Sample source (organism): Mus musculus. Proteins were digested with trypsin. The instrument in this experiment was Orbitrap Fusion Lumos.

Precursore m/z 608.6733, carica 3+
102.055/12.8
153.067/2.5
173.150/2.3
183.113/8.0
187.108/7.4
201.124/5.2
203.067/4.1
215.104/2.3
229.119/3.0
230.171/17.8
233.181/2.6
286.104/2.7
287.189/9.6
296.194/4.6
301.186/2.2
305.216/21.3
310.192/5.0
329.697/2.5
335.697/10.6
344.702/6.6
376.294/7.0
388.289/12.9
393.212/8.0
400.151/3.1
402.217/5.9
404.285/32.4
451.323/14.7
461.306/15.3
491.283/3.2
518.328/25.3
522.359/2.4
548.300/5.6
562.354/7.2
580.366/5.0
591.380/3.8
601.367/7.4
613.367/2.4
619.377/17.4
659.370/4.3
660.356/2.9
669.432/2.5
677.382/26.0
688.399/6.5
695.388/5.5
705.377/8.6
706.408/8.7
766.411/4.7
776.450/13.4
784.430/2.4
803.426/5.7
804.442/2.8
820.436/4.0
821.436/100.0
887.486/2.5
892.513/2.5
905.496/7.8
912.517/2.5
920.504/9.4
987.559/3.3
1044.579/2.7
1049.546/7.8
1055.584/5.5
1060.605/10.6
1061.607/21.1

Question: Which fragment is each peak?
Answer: 451.323 -> y1, 522.359 -> y2, 920.504 -> y6, 1049.546 -> y7, 404.285 -> b1, 619.377 -> b3, 601.367 -> b3-H2O, 659.370 -> b4-NH3, 887.486 -> b6-NH3, 376.294 -> a1, 591.380 -> a3, 102.055 -> Imm-E, 305.216 -> whole tag

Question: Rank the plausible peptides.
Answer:
1. [TMTpro]-VSQGVEDGPEAK[TMTpro]: 0.99

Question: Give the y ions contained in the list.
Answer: y1, y2, y6 and y7.

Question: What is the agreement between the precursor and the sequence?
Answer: Theoretical m/z = 608.6713, thus error = +3.2 ppm.

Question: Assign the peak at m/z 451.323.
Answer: The peak at m/z 451.323 is the ion y1, which here means the last residue (K), charge 1+.